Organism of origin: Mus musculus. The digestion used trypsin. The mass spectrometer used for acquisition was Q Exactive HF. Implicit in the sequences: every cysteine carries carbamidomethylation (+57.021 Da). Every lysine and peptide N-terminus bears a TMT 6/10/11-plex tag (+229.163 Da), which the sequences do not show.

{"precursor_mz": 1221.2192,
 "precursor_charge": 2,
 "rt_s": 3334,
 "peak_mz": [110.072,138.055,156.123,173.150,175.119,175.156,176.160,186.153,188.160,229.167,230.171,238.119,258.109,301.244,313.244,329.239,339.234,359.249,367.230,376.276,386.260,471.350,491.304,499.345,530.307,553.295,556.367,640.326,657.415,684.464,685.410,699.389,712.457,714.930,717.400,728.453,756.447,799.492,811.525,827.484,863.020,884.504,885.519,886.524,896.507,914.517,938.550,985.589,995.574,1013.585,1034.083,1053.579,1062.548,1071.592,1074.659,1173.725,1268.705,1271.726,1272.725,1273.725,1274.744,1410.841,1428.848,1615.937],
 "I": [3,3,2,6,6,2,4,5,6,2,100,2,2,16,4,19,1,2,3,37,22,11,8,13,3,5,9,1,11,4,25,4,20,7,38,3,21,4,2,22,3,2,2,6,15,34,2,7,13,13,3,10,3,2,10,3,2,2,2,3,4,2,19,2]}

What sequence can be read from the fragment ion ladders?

The precursor has m/z 1221.2192 and charge 2+, which gives a neutral mass of 2440.424 Da.

For the y series, read from the C-terminus and start from water plus a proton (19.018):
y1 376.276: +357.258 = K(+229.16)
y2 491.304: +115.028 = D
y4 717.400: +226.096 = a mass that would fit E + P
y5 1074.659: +357.259 = K(+229.16)
y6 1173.725: +99.066 = V
y? 1428.848: +255.123 = residues left unassigned
From the end of the y ladder to the whole peptide (MH+): 1012.58 = residues left unassigned

b ions, from the N-terminus, starting at a proton (1.007):
b1 329.239: +328.232 = V with the terminal +229.16
b2 386.260: +57.021 = G
b3 499.345: +113.085 = L/I
b4 556.367: +57.022 = G
b5 685.410: +129.043 = E
b6 756.447: +71.037 = A
b7 827.484: +71.037 = A
b8 914.517: +87.033 = S
b9 1013.585: +99.068 = V
b? 1268.705: +255.120 = residues left unassigned

Reading, N- to C-terminus: VGLGEAASV[255.120]VK[226.096]DK (unresolved stretches are given as masses). L is written for L/I.

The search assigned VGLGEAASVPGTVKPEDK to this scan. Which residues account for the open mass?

- PGT: calculated 255.122, observed 255.120
- PE: calculated 226.095, observed 226.096
Calculated mass 2440.415 Da; observed 2440.424 Da.

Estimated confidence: 99%
Annotated peaks:
| m/z | ion |
|---|---|
| 230.171 | whole tag |
| 258.109 | GEA internal |
| 301.244 | a1 |
| 329.239 | b1 |
| 359.249 | y1-NH3 |
| 376.276 | y1 |
| 386.260 | b2 |
| 471.350 | a3 |
| 491.304 | y2 |
| 499.345 | b3 |
| 556.367 | b4 |
| 657.415 | a5 |
| 685.410 | b5 |
| 699.389 | y4-H2O |
| 712.457 | PGTVK internal |
| 714.930 | y9 2+ |
| 717.400 | y4 |
| 728.453 | a6 |
| 756.447 | b6 |
| 799.492 | a7 |
| 827.484 | b7 |
| 863.020 | b14 2+ |
| 886.524 | a8 |
| 896.507 | b8-H2O |
| 914.517 | b8 |
| 985.589 | a9 |
| 995.574 | b9-H2O |
| 1013.585 | b9 |
| 1074.659 | y5 |
| 1173.725 | y6 |
| 1268.705 | b12 |
| 1410.841 | y9-H2O |
| 1428.848 | y9 |